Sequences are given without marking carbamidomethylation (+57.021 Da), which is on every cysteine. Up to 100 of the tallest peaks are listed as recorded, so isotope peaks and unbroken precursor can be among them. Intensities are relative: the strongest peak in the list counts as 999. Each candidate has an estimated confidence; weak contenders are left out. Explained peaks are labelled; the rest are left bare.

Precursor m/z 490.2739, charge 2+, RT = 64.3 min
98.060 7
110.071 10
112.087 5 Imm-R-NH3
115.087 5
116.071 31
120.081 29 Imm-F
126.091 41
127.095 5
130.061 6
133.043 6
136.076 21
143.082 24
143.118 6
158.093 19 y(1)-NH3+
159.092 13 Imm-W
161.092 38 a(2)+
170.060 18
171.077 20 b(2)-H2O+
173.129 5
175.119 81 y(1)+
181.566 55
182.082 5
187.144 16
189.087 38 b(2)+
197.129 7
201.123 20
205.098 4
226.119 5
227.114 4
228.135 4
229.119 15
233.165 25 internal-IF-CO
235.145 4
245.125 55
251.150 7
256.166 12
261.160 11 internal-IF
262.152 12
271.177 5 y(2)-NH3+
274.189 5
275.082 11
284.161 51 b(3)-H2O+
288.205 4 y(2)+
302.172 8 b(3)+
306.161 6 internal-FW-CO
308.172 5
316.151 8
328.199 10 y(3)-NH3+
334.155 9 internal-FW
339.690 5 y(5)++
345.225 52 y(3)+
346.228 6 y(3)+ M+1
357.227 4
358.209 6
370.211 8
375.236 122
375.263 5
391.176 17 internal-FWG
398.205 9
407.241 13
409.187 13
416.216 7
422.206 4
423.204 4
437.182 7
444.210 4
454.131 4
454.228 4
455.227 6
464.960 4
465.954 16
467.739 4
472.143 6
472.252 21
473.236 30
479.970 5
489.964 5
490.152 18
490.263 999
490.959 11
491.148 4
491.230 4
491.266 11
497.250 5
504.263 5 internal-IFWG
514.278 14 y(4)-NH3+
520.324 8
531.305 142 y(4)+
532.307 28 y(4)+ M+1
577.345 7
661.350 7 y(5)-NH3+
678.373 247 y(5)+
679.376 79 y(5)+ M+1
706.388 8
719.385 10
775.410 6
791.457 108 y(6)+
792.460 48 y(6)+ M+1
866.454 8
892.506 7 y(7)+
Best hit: STIFWGIR
Conf.: 99%
Next best: none in contention
Modifications: none | Elemental formula: C47H70N12O11 | Monoisotopic mass: 978.5287 Da | Mass error: +4.6 ppm | Explained intensity: 38% | Cleavages seen: 7 of 7 | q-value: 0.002 | Organism: Saccharomyces cerevisiae | Order taken from the database: none

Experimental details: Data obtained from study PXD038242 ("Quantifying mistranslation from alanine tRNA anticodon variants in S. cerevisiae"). The sample originates from Saccharomyces cerevisiae. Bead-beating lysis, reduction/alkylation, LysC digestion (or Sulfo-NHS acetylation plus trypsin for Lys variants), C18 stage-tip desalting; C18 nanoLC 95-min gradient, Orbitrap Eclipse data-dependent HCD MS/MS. Conditions of this sample: material: cells; medium: medium lacking leucine and uracil. Cleavage enzyme: trypsin. Peptides were fragmented with HCD and the spectra were recorded on Orbitrap Eclipse.